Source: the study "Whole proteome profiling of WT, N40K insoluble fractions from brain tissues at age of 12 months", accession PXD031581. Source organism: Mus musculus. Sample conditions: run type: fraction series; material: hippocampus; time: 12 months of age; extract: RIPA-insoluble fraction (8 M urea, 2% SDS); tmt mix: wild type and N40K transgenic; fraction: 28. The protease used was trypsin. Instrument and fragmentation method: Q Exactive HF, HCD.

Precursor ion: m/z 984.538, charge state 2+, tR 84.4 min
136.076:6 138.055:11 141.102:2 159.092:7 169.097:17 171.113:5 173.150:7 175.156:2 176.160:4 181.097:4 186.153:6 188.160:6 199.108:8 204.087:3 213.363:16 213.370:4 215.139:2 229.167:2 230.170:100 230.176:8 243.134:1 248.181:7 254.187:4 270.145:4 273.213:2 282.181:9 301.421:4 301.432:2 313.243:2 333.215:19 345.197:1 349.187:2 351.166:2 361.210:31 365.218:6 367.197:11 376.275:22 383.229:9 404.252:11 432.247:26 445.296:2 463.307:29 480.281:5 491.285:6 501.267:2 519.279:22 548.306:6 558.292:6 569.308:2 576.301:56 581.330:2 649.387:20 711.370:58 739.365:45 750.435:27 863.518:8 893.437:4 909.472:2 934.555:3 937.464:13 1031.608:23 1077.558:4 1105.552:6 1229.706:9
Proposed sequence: (tmt)-MASGYPTPAITWSK(tmt) (confidence 0.99)
PTMs: a TMT 6/10/11-plex tag on the N-terminus and a TMT 6/10/11-plex tag on K14; Monoisotopic mass: 1967.0592 Da; Explained intensity: 86%; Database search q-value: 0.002; Termini: one end was not made by the enzyme
Fragment assignments:
136.076 6 Y immonium
138.055 11 unassigned
141.102 2 int(PA-CO)
159.092 7 W immonium
169.097 17 int(PA)
171.113 5 int(PT-CO)
173.150 7 unassigned
175.156 2 unassigned
176.160 4 unassigned
181.097 4 int(PT-H2O)
186.153 6 unassigned
188.160 6 unassigned
199.108 8 int(PT)
204.087 3 unassigned
213.363 16 unassigned
213.370 4 unassigned
215.139 2 int(IT)
229.167 2 unassigned
230.170 100 tag ion
230.176 8 unassigned
243.134 1 unassigned
248.181 7 unassigned
254.187 4 unassigned
270.145 4 int(TPA)
273.213 2 unassigned
282.181 9 int(PAI)
301.421 4 unassigned
301.432 2 unassigned
313.243 2 unassigned
333.215 19 a1
345.197 1 unassigned
349.187 2 unassigned
351.166 2 unassigned
361.210 31 b1
365.218 6 unassigned
367.197 11 int(PTPA)
376.275 22 y1
383.229 9 int(TPAI)
404.252 11 a2
432.247 26 b2
445.296 2 y2-H2O
463.307 29 y2
480.281 5 int(PTPAI)
491.285 6 a3
501.267 2 b3-H2O
519.279 22 b3
548.306 6 a4
558.292 6 b4-H2O
569.308 2 int(PAITW)
576.301 56 b4
581.330 2 int(PTPAIT)
649.387 20 y3
711.370 58 a5
739.365 45 b5
750.435 27 y4
863.518 8 y5
893.437 4 unassigned
909.472 2 a7
934.555 3 y6
937.464 13 b7
1031.608 23 y7
1077.558 4 a9
1105.552 6 b9
1229.706 9 y9